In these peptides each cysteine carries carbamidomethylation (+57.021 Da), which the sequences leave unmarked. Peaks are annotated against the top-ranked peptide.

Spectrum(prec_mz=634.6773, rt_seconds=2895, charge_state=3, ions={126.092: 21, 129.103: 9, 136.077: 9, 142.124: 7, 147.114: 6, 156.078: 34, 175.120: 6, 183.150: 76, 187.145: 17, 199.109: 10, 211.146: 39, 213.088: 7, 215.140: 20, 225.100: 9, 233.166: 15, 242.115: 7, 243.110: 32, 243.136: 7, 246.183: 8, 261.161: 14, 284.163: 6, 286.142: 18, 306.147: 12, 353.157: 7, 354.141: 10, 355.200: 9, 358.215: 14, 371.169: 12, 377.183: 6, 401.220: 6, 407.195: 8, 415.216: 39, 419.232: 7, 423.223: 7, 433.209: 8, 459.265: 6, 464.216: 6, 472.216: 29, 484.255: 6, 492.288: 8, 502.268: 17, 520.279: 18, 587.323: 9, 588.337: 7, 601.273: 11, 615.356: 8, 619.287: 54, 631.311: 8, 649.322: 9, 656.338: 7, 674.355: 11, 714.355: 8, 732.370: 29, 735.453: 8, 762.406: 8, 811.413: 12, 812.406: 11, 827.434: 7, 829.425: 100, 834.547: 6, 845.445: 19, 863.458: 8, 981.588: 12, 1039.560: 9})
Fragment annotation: 156.078 [y(1)] | 183.150 [int PI-CO] | 187.145 [a(2)] | 199.109 [int TP] | 211.146 [int PI] | 215.140 [b(2)] | 225.100 [y(2)-H2O] | 233.166 [int FI-CO] | 243.110 [y(2)] | 243.136 [int IE] | 261.161 [int FI] | 284.163 [b(3)-H2O] | 306.147 [int SAF] | 353.157 [y(3)-H2O] | 354.141 [y(3)-NH3] | 355.200 [b(4)-H2O] | 358.215 [int PLF] | 371.169 [y(3)] | 377.183 [int FTQ] | 407.195 [int TSAF] | 415.216 [y(7) 2+] | 419.232 [int SAFI] | 459.265 [int PLFT] | 464.216 [int FTQS] | 472.216 [y(4)] | 492.288 [a(5)] | 502.268 [b(5)-H2O] | 520.279 [b(5)] | 587.323 [int PLFTQ] | 601.273 [y(5)-H2O] | 615.356 [b(6)-H2O] | 619.287 [y(5)] | 674.355 [int PLFTQS] | 714.355 [y(6)-H2O] | 732.370 [y(6)] | 762.406 [b(7)] | 811.413 [y(7)-H2O] | 812.406 [y(7)-NH3] | 829.425 [y(7)] | 845.445 [b(8)-H2O] | 863.458 [b(8)] | 1039.560 [y(9)]
Best candidate: LTSAFIETPIPLFTQSH - very strong, 99%
Modifications: none
Backbone bonds with an ion: 11 of 16
Protein match: Filensin (BFSP1, Q12934)
Precursor neutral mass: 1901.010 Da

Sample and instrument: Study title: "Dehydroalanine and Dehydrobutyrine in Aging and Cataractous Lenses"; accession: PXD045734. The analysed material came from Homo sapiens. Conditions of this sample: material: lens fiber cells; extract: urea-insoluble fraction. Protein cleavage by trypsin. Precursors were fragmented using HCD; instrument: Q Exactive.